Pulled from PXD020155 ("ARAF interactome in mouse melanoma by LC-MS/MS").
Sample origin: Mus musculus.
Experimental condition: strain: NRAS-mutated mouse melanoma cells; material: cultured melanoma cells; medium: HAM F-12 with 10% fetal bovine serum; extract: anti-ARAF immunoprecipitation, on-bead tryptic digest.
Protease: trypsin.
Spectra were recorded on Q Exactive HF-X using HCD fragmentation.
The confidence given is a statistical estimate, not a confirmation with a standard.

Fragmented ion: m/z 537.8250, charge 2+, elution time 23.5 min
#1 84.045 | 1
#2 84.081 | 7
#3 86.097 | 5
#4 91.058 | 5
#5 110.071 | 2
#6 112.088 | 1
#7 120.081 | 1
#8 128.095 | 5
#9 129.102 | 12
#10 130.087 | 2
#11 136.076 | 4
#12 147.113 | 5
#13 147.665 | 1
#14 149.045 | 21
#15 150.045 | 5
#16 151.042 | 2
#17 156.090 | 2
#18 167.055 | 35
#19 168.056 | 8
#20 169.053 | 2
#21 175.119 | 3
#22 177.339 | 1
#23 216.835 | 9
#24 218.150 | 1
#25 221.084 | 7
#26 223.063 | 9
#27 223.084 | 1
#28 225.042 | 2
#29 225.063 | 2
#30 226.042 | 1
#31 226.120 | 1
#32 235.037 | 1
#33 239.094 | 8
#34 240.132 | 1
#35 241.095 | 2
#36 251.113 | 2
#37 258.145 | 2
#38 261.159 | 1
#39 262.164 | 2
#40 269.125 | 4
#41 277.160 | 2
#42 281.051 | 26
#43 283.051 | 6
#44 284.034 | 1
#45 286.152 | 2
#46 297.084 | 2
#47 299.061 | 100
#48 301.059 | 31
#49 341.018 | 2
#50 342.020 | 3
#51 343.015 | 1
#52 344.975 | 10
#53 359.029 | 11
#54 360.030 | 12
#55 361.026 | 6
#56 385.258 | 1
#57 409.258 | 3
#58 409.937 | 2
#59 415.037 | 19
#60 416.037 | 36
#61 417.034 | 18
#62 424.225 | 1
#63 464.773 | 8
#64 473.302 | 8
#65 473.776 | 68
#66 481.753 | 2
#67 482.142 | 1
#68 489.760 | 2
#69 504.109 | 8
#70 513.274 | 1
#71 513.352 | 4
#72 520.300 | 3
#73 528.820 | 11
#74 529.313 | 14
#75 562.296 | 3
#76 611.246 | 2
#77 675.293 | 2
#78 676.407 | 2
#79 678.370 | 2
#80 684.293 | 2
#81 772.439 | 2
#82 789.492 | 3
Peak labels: 147.11 y1 | 513.35 y4 | 676.41 y5 | 789.49 y6 | 473.30 y7++ | 286.15 b2 | 562.30 b4 | 772.44 b6 | 464.77 b7++ | 129.10 y1-H2O | 130.09 y1-NH3 | 269.13 b2-NH3 | 528.82 precursor-H2O++ | 529.31 precursor-NH3++ | 84.05 imm(E-H2O) | 84.08 imm(K-NH3) | 86.10 imm(L/I) | 112.09 imm(R-NH3) | 136.08 imm(Y)
Candidates: {"ERLYPLRK": 0.90}
Mods: none; Elemental formula: C49H83N15O12; Share of listed intensity explained: 15%; Bonds covered: 6 of 7; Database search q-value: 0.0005; Protein match: Large ribosomal subunit protein uL29 (Rpl35, Q6ZWV7); Residues: 111-118; Protein's organism: Mus musculus; Measured neutral mass: 1073.635 Da